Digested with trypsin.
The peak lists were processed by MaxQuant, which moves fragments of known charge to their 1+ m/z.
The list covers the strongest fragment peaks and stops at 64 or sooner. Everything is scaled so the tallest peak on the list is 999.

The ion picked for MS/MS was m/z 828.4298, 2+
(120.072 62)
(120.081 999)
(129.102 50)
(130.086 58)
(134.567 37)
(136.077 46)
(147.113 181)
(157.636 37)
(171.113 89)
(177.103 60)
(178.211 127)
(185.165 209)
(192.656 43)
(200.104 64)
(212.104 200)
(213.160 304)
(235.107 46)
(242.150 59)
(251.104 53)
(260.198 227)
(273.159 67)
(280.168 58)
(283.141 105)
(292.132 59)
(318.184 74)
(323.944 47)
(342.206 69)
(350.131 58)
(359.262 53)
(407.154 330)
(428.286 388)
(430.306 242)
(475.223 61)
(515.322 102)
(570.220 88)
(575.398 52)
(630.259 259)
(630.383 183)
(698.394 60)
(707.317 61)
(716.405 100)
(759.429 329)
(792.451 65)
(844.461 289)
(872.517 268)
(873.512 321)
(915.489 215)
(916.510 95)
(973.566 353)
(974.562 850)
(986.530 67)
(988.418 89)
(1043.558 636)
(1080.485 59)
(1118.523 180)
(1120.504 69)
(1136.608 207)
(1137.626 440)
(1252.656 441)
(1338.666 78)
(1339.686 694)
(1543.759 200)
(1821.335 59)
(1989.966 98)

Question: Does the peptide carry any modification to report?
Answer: Nope.

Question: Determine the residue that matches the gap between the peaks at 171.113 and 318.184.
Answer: The residue mass of phenylalanine (F) is 147.068, which matches the gap of 147.071.

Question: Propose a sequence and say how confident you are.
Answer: {"LGFSDYTLEAEAVLK": "very high"}

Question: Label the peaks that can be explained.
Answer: y1 +K 147.113, y2 +L 260.198, y3 +V 359.262, y4 +A 430.306, y6 +AE 630.383, y7 +E 759.429, y8 +L 872.517, y9 +T 973.566, y10 +Y 1136.608, y12 +SD 1338.666, b2 +LG 171.113, b3 +F 318.184, y1-H2O 129.102, y1-NH3 130.086, int. GFS 292.132, int. GFSD 407.154, F immonium 120.081, Y immonium 136.077

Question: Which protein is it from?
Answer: Protein Dr1 (LOC118273059, A0A2H1WCZ5, Spodoptera frugiperda), residues 85 to 99; number of other genes with the same peptide: 1.